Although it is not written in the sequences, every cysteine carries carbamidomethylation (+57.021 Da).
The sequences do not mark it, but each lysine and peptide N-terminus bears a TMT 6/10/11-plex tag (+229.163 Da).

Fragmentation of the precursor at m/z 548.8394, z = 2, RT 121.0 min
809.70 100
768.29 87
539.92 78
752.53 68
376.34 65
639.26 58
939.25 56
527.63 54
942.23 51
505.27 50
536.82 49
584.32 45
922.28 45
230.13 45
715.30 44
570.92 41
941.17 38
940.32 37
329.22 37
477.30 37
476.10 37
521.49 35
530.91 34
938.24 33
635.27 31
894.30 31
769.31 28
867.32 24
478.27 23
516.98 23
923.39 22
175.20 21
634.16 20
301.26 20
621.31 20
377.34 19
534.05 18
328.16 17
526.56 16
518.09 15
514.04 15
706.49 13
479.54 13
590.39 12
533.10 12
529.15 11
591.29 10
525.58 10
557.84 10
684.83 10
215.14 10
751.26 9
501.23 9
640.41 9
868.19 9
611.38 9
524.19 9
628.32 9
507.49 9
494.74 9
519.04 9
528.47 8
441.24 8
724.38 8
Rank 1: VFYIGLR [99%]
Elemental formula: C51[13C]4H86N11[15N]O11
Bond coverage: 5 of 6
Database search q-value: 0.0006
Species: Homo sapiens
Measured neutral mass: 1095.664 Da
Peak labels:
809.70 100 none
768.29 87 y6+
539.92 78 parent-H2O++
752.53 68 b4+
376.34 65 none
639.26 58 b3+
939.25 56 none
527.63 54 none
942.23 51 none
505.27 50 none
536.82 49 none
584.32 45 none
922.28 45 b6+
230.13 45 none
715.30 44 none
570.92 41 none
941.17 38 none
940.32 37 none
329.22 37 b1+
477.30 37 none
476.10 37 b2+
521.49 35 none
530.91 34 none
938.24 33 none
635.27 31 none
894.30 31 none
769.31 28 y6+ M+1
867.32 24 none
478.27 23 none
516.98 23 none
923.39 22 b6+ M+1
175.20 21 y1+
634.16 20 none
301.26 20 a1+
621.31 20 y5+ or b3-H2O+
377.34 19 none
534.05 18 none
328.16 17 y3-NH3+
526.56 16 none
518.09 15 none
514.04 15 none
706.49 13 none
479.54 13 none
590.39 12 none
533.10 12 none
529.15 11 none
591.29 10 none
525.58 10 none
557.84 10 none
684.83 10 none
215.14 10 none
751.26 9 none
501.23 9 none
640.41 9 b3+ M+1
868.19 9 none
611.38 9 a3+
524.19 9 none
628.32 9 none
507.49 9 none
494.74 9 none
519.04 9 none
528.47 8 none
441.24 8 y4-NH3+
724.38 8 none

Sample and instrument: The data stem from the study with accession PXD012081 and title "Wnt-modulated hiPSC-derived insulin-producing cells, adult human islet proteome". The material is from Homo sapiens. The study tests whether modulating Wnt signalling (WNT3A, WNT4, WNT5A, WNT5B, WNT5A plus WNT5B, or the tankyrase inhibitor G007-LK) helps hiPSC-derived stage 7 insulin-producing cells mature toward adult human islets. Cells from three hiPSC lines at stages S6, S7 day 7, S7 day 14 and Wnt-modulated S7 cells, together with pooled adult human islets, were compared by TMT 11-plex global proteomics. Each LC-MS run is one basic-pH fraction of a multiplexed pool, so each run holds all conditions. Sample conditions: run type: fraction series; material: hiPSC-derived pancreatic endocrine cells and adult pancreatic islets (mixed in TMT pool); extract: basic pH reversed-phase peptide fraction. Peptides were generated by digestion with trypsin. Acquisition: CID on Orbitrap Fusion. The fragment scans are low resolution (about ±0.5 m/z).